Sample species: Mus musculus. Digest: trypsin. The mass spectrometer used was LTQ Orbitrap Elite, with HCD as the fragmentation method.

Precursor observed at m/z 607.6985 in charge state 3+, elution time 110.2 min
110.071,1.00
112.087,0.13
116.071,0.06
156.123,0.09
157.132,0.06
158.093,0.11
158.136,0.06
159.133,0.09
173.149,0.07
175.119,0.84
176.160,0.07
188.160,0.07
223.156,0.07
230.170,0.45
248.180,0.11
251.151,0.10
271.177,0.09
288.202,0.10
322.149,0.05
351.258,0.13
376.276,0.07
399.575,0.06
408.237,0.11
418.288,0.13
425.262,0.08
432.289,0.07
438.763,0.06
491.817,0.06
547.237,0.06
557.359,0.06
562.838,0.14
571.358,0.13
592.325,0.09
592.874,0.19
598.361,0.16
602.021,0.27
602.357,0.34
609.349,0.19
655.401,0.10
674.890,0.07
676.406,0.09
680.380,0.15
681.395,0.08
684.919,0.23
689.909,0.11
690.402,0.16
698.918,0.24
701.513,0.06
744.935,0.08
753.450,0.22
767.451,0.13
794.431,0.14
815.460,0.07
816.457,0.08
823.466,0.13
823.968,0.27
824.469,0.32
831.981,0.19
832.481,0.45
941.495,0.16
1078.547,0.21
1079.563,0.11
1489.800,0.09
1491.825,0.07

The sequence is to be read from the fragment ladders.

With a charge of 3+, the precursor at m/z 607.6985 amounts to 1820.074 Da as a neutral molecule.

Series: y; read from: C-terminus; start: water plus a proton (19.018):
y1 175.119: +156.101 = R
y2 288.202: +113.083 = L/I
y3 425.262: +137.060 = H
y5 609.349: +184.087 = tentatively P + S, order unknown
y6 680.380: +71.031 = A
y7 794.431: +114.051 = N
y8 941.495: +147.064 = F
y9 1078.547: +137.052 = H
Remaining mass between the last y ion and MH+: 742.53 = tentatively K(+229.16) + R, after taking off the terminal +229.16, order unknown

What the steps support is (742.53 Da)HFNA(184.087 Da)HLR; they leave the rest open. Leu and Ile weigh the same, so both are written L.

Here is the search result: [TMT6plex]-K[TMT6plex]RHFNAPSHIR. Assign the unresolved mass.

The gap of 742.53 is [TMT6plex]-K[TMT6plex]R, calculated 742.522.
The gap of 184.087 is PS, calculated 184.085.
The peptide's calculated mass is 1820.069 Da.

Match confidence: very high, 99%
Assignments: {"110.071": "imm(H)", "175.119": "y1", "230.170": "tag ion", "602.357": "prec-NH3+++ isotope", "602.021": "prec-NH3+++", "698.918": "b8++", "1078.547": "y9", "609.349": "y5", "690.402": "b8-NH3++", "598.361": "b6-NH3++", "941.495": "y8", "680.380": "y6", "562.838": "b5-NH3++", "794.431": "y7", "571.358": "b5++", "112.087": "imm(R-NH3)", "767.451": "b9++", "408.237": "y3-NH3", "158.093": "y1-NH3", "689.909": "b8-H2O++", "288.202": "y2", "655.401": "b7++", "251.151": "int. HI", "271.177": "y2-NH3", "592.325": "y5-NH3", "425.262": "y3", "815.460": "b10-NH3++", "223.156": "int. HI-CO", "432.289": "b3-NH3++", "322.149": "int. PSH"}